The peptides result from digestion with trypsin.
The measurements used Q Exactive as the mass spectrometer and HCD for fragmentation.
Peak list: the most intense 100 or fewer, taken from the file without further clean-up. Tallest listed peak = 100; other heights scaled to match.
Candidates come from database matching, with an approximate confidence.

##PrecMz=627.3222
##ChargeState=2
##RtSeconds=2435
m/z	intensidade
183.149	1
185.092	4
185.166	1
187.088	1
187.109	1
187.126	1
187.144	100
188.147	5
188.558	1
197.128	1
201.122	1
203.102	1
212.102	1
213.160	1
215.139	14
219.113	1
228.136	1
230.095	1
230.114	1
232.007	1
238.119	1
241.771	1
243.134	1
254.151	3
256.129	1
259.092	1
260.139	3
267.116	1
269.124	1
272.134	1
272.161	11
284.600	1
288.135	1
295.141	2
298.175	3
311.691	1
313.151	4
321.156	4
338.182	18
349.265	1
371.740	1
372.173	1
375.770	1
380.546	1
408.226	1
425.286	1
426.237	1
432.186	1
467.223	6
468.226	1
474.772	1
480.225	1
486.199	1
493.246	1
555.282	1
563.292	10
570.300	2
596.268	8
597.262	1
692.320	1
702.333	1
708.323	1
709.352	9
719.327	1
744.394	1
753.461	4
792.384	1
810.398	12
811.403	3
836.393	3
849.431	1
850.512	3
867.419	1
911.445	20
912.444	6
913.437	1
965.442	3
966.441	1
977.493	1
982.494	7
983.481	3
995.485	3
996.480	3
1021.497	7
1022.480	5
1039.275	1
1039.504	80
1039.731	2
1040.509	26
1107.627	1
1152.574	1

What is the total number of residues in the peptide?
It has 11 residues.

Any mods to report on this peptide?
No modifications to list.

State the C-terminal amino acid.
Arginine, R.

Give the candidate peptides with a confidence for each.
{"TIGATTLEEYR": 0.99}

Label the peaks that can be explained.
* 185.092 = int TT-H2O
* 187.144 = a2
* 188.147 = a2 M+1
* 197.128 = b2-H2O
* 203.102 = int TT
* 212.102 = int GAT-H2O
* 215.139 = b2
* 230.114 = int GAT
* 243.134 = int LE
* 254.151 = b3-H2O
* 259.092 = int EE
* 272.161 = b3
* 321.156 = y2-NH3
* 338.182 = y2
* 372.173 = int LEE
* 426.237 = b5-H2O
* 467.223 = y3
* 468.226 = y3 M+1
* 596.268 = y4
* 692.320 = y5-NH3
* 709.352 = y5
* 792.384 = y6-H2O
* 810.398 = y6
* 811.403 = y6 M+1
* 911.445 = y7
* 912.444 = y7 M+1
* 982.494 = y8
* 1021.497 = y9-H2O
* 1022.480 = y9-NH3
* 1039.504 = y9
* 1040.509 = y9 M+1

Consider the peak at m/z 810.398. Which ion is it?
The signal at m/z 810.398 corresponds to y6, namely the last 6 residues (TLEEYR), charge 1+.